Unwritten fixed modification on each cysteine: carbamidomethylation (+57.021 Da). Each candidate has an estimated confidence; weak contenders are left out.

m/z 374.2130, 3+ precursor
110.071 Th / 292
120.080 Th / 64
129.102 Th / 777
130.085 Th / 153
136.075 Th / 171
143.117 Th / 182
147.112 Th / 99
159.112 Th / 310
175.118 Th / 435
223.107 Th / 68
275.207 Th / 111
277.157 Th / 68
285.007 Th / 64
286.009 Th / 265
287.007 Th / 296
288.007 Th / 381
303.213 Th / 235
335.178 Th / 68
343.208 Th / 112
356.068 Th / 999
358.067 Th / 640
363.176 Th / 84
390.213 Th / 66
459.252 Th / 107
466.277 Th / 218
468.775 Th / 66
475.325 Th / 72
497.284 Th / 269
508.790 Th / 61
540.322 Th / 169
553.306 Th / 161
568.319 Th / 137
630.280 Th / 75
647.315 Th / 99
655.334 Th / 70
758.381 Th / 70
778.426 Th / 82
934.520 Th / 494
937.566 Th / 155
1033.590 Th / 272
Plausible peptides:
  SVRPGASYKR	99%
Mods: none | Elemental formula: C48H81N17O14 | Calculated mass: 1119.6149 Da | Bond coverage: 8 of 9 | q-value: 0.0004 | Protein: Periphilin-1 (PPHLN1, Q8NEY8) | Location: 172-181 | Order taken from the database: P4-G5
Fragment matches: immonium Y = 136.08, a(2)+ = 159.11, y(1)+ = 175.12, y(4)++ = 277.16, y(2)+ = 303.21, b(3)+ = 343.21, y(8)-NH3++ = 459.25, y(3)+ = 466.28, b(5)+ = 497.28, y(9)-NH3++ = 508.79, a(6)+ = 540.32, y(4)+ = 553.31, b(6)+ = 568.32, y(7)+ = 778.43, y(8)+ = 934.52, y(9)+ = 1033.59

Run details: Sample from Homo sapiens. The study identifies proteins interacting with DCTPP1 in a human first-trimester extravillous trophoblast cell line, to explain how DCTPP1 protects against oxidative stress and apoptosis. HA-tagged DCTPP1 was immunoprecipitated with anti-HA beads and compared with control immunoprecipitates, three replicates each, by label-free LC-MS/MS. Recorded for this sample: strain: HTR-8/SVneo; material: cell lysate; treatment: anti-HA immunoprecipitation; extract: anti-HA immunoprecipitate, in-gel tryptic digest. The sample was digested using trypsin. Mass spectrometer used: Orbitrap Eclipse. Fragment peaks have been charge-reduced to 1+ wherever their charge could be determined.